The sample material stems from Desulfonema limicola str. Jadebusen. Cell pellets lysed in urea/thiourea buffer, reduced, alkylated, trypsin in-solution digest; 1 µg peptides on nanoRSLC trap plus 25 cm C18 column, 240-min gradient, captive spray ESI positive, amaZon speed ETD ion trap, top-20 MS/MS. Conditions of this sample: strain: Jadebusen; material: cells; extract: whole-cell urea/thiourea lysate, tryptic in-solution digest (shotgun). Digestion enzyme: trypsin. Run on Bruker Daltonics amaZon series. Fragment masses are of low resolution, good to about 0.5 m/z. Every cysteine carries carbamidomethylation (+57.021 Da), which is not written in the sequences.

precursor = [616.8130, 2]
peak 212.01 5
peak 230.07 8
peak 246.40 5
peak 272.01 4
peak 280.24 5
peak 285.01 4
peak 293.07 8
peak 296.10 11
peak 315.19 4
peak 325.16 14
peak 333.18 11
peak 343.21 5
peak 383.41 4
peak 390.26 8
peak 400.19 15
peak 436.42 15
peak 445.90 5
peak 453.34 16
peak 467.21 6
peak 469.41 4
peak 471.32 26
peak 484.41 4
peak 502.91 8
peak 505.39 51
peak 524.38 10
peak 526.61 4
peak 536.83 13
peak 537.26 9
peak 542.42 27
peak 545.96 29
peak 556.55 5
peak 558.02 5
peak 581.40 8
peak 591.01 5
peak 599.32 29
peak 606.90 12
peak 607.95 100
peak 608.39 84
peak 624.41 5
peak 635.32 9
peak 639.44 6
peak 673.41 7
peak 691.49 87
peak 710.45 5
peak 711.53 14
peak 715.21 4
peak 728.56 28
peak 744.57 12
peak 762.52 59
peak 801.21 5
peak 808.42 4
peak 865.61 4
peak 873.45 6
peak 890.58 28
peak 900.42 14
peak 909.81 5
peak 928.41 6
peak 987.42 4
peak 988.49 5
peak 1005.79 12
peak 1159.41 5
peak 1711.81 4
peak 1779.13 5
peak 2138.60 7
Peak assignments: 246.40 y2+ | 333.18 y3+ | 390.26 y4+ | 505.39 y5+ | 691.49 y7+ | 762.52 y8+ | 890.58 y9+ | 445.90 y9++ | 545.96 y11++ | 230.07 b3+ | 343.21 b4+ | 471.32 b5+ | 542.42 b6+ | 599.32 b7+ | 728.56 b8+ | 900.42 b10+ | 987.42 b11+ | 673.41 y7-H2O+ | 873.45 y9-NH3+ | 536.83 y11-H2O++ | 325.16 b4-H2O+ | 453.34 b5-H2O+ | 524.38 b6-H2O+ | 710.45 b8-H2O+ | 711.53 b8-NH3+ | 581.40 b7-H2O+ or y12++ | 607.95 p-H2O++
Shortlist:
#1 AASLQAGEN[Deamidated]GSVK 0.98
Mods: deamidation on N9 | Matched intensity: 66% | Organism: Desulfonema limicola | Observed mass: 1231.611 Da | Residues whose order the peaks leave open: V12-K13